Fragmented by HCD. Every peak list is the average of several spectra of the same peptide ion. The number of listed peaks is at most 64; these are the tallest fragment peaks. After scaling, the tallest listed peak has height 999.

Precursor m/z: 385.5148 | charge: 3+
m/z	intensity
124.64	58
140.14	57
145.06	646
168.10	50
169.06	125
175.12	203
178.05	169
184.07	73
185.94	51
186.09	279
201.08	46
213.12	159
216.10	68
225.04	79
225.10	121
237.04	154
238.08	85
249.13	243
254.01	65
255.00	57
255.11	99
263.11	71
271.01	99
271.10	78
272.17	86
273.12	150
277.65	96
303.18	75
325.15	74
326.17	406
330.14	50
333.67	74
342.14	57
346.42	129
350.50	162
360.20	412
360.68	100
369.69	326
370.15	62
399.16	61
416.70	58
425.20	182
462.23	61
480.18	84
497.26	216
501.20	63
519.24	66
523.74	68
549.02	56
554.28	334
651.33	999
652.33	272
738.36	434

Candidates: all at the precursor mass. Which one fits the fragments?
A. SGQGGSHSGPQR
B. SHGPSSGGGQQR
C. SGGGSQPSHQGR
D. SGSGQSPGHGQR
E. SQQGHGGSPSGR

Answer: D, SGSGQSPGHGQR. Ion matches (b and y): 5 for A, 3 for B, 5 for C, 13 for D and 3 for E.

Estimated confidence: very high, 99%
Ion assignments: [(175.12, "y1 +R"), (303.18, "y2 +Q"), (360.20, "y3 +G"), (497.26, "y4 +H"), (249.13, "y4(2+)"), (554.28, "y5 +G"), (277.65, "y5(2+)"), (651.33, "y6 +P"), (326.17, "y6(2+)"), (738.36, "y7 +S"), (369.69, "y7(2+)"), (462.23, "y9(2+) +GQ"), (145.06, "b2 +SG"), (360.68, "y7-H2O(2+)"), (425.20, "y8-NH3(2+)"), (271.10, "b4-H2O"), (399.16, "b5-H2O"), (186.09, "internal GQ"), (216.10, "internal QS"), (255.11, "internal SGQ-H2O"), (273.12, "internal SGQ"), (330.14, "internal GSGQ"), (652.33, "y6 isotope")]